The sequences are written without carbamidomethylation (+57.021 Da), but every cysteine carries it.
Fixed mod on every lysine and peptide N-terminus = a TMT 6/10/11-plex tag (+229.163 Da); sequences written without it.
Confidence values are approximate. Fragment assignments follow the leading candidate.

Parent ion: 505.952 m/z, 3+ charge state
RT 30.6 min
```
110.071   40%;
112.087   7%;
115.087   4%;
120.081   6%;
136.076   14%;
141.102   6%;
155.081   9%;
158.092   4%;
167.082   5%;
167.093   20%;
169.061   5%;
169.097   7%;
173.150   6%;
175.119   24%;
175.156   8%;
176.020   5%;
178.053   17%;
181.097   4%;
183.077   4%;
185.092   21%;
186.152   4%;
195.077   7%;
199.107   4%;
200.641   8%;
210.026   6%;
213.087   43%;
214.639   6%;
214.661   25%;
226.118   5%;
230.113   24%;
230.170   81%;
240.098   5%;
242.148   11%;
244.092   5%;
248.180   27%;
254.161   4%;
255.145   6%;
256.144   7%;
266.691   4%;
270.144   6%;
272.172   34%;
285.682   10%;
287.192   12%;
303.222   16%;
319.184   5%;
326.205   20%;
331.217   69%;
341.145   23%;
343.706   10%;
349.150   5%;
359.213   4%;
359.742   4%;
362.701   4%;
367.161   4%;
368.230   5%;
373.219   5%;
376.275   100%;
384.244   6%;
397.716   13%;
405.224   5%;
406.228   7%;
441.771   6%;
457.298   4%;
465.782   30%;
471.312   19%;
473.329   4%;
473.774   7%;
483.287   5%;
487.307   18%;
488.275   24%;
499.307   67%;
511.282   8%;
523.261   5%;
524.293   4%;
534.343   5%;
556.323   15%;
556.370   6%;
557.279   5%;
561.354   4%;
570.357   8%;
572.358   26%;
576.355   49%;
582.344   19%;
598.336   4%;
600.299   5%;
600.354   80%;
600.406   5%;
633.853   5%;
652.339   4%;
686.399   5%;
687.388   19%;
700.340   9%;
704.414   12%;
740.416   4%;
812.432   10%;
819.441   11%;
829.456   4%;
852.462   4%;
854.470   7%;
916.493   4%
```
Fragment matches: y1 = 376.275, y3 = 576.355, y4 = 704.414, y5 = 819.441, y6 = 916.493, b1 = 331.217, b3 = 499.307, b4 = 600.354, b6 = 812.432, y2-H2O = 487.307, y4-H2O = 686.399, y4-NH3 = 687.388, y4-H2O(2+) = 343.706, b4-H2O = 582.344, a1 = 303.222, a3 = 471.312, a4 = 572.358, PAT internal = 270.144, PDQ internal = 341.145, whole tag = 230.170
Match: TPATPDQAEK
Certainty: 0.99
PTMs: only the fixed ones
Monoisotopic mass: 1514.8346 Da
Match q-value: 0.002

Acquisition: The enzyme used for digestion was trypsin.